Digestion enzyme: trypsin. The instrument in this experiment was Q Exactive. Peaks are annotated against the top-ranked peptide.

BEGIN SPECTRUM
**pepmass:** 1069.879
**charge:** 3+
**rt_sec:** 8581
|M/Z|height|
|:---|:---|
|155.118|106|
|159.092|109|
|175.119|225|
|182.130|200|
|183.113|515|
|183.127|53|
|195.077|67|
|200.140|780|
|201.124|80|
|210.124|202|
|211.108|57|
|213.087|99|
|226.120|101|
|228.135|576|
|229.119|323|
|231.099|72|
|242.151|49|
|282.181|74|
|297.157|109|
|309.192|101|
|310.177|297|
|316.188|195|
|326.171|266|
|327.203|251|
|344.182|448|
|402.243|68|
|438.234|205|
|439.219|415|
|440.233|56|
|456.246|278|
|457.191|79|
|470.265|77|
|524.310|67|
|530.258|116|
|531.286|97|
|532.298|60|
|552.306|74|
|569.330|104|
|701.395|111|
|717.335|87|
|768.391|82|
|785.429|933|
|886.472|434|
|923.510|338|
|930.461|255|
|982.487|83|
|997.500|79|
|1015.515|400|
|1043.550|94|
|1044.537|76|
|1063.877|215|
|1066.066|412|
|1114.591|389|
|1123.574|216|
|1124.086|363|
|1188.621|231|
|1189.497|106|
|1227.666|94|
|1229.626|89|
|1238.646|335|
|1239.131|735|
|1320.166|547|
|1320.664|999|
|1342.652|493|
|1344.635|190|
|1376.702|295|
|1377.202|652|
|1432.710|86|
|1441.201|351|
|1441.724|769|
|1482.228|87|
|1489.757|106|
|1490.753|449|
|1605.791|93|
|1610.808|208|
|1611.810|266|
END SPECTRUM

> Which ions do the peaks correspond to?
175.12: y1
785.43: y8
886.47: y9
1015.52: y10
1114.59: y11
1227.67: y12
923.51: y17++
1066.07: y20++
1123.57: y21++
1238.65: y23++
1320.17: y24++
1376.70: y25++
1441.20: y26++
1490.75: y27++
228.14: b2
327.20: b3
456.25: b4
569.33: b5
470.27: y4-NH3
768.39: y8-NH3
997.50: y10-H2O
1432.71: y26-NH3++
1482.23: y27-NH3++
210.12: b2-H2O
211.11: b2-NH3
309.19: b3-H2O
310.18: b3-NH3
438.23: b4-H2O
439.22: b4-NH3
552.31: b5-NH3
1229.63: b11-H2O
1344.64: b12-H2O
982.49: b17-NH3++
200.14: a2
1063.88: prec-H2O+++
201.12: int. VE-CO
213.09: int. TE-H2O
229.12: int. VE
231.10: int. TE
1124.09: y21++ M+1
1320.66: y24++ M+1
1377.20: y25++ M+1

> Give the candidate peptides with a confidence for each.
QVVELYTEDGLDRPFFAIVETPGSGNVVR
Reliability: very strong, 99%
Runners-up: none

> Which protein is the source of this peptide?
Uncharacterized protein (THAPSDRAFT_7881, B8C7S8, Thalassiosira pseudonana), residues 229 to 257 (shared; other genes: 1).

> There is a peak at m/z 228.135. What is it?
Identity of m/z 228.135: b2 - the first 2 residues (QV), charge 1+.